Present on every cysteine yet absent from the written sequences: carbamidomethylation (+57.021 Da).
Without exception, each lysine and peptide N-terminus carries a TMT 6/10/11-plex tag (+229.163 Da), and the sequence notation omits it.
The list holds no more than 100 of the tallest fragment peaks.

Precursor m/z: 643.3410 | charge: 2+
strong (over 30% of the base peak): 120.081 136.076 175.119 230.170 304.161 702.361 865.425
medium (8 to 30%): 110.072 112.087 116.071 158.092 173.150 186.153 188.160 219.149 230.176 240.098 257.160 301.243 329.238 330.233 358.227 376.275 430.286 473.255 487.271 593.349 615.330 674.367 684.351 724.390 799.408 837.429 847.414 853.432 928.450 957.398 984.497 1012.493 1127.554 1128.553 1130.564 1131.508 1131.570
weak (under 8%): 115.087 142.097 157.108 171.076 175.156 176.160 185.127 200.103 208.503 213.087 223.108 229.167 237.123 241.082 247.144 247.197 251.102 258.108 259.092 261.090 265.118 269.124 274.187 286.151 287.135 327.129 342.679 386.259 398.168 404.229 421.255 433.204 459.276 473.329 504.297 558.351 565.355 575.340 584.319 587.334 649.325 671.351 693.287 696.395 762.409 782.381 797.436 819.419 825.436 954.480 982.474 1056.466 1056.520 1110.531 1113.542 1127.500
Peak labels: 175.119 (y1 +R); 274.187 (y2 +V); 421.255 (y3 +F); 584.319 (y4 +Y); 671.351 (y5 +S); 799.408 (y6 +Q); 928.450 (y7 +E); 358.227 (b1 +Q); 487.271 (b2 +E); 615.330 (b3 +Q); 702.361 (b4 +S); 865.425 (b5 +Y); 1012.493 (b6 +F); 157.108 (y1-18); 158.092 (y1-17); 257.160 (y2-17); 404.229 (y3-17); 782.381 (y6-17); 684.351 (b4-18); 847.414 (b5-18); 330.233 (a1); 459.276 (a2); 587.334 (a3); 674.367 (a4); 837.429 (a5); 984.497 (a6); 219.149 (internal FV-28); 223.108 (internal SY-28); 240.098 (internal EQ-18); 247.144 (internal FV); 251.102 (internal SY); 258.108 (internal EQ); 398.168 (internal SYF); 112.087 (immonium R-17); 120.081 (immonium F); 136.076 (immonium Y); 230.170 (tag ion)
Potential peptides:
1. QEQSYFVR - 0.99
Modifications: only the fixed ones
Elemental formula: C55[13C]4H89N14[15N]O17
Mass error: +0.7 ppm
Share of listed intensity explained: 56%
Cleavages seen: 7 of 7
Protein match: Perilipin-3 (PLIN3, O60664)

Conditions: Sample: Homo sapiens. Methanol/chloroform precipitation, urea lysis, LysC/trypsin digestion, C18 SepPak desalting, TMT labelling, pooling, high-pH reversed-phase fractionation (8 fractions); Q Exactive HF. The sample: run type: fraction series; material: cells; fraction: 2. Protease used: trypsin. The mass spectrometer used was Q Exactive HF, with HCD as the fragmentation method.